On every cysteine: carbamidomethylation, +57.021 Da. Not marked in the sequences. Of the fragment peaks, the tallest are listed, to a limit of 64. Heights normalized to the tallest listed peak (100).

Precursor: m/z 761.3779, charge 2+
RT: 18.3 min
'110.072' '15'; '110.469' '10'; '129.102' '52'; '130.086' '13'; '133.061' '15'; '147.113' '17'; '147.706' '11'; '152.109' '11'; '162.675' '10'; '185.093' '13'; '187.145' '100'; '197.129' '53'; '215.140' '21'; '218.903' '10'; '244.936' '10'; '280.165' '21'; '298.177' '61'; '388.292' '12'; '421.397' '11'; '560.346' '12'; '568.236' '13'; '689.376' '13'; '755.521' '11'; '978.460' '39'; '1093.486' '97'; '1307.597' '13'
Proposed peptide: LTTIN[Deamidated]CEEGDKLK 0.99
Molecular formula: C63H108N16O25S
Calculated monoisotopic mass: 1520.7392 Da
Precursor error: +1.3 ppm
Matched intensity: 72%
Bond coverage: 6 of 12
Protein: Gamma-interferon-inducible protein 16 (IFI16, Q16666)
Position in protein: 722-734
Assignments: 187.15 a2, 1093.49 y9, 298.18 b3-H2O, 197.13 b2-H2O, 129.10 y1-H2O, 978.46 y8, 215.14 b2, 147.11 y1, 130.09 y1-NH3, 388.29 y3, 560.35 y5

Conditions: The analysed material came from Homo sapiens. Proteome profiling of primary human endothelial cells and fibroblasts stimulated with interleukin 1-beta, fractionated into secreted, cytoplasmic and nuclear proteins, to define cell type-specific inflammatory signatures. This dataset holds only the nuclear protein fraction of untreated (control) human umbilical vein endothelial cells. Conditions of this sample: strain: primary human umbilical vein endothelial cells (HUVEC); material: cells; extract: nuclear protein fraction; treatment: untreated control; method: Q Exactive, data-dependent label-free. Enzymatic digestion was performed using trypsin. Ion dissociation was performed by HCD.